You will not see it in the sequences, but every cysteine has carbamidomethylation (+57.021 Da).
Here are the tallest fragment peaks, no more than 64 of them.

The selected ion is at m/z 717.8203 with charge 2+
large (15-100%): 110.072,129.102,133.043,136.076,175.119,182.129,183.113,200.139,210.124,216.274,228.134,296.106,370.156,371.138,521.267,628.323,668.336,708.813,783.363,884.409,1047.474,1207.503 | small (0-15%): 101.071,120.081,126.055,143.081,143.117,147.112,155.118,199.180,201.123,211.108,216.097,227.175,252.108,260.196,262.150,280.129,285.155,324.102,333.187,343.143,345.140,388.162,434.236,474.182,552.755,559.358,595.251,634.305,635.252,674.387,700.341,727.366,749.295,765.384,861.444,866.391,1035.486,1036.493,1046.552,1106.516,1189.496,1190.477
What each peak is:
175.119,y1 +R
262.150,y2 +S
333.187,y3 +A
434.236,y4 +T
521.267,y5 +S
668.336,y6 +F
783.363,y7 +D
884.409,y8 +T
1047.474,y9 +Y
1207.503,y10 +C
228.134,b2 +QV
388.162,b3 +C
1189.496,y10-18
1190.477,y10-17
595.251,y10-18^2+
210.124,b2-18
211.108,b2-17
370.156,b3-18
371.138,b3-17
635.252,b5-17
749.295,b6-18
101.071,a1
200.139,a2
708.813,precursor-18^2+
296.106,int. CY-28
324.102,int. CY
120.081,imm F
133.043,imm C(cam)
136.076,imm Y
Likeliest peptide: QVCYTDFSTASR [99%]
Error: +1.1 ppm
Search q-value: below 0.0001
Precursor neutral mass: 1433.626 Da
Order not fixed by the main ion series: Q1-V2

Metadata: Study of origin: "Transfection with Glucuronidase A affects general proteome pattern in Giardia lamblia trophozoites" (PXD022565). Taxon: Giardia duodenalis assemblage B. Conditions of this sample: strain: WBC6; material: trophozoites; genotype: wild type (untransfected); medium: modified TYI-S-33. Cleaved with trypsin. Fragmentation by HCD; spectra measured on Q Exactive HF.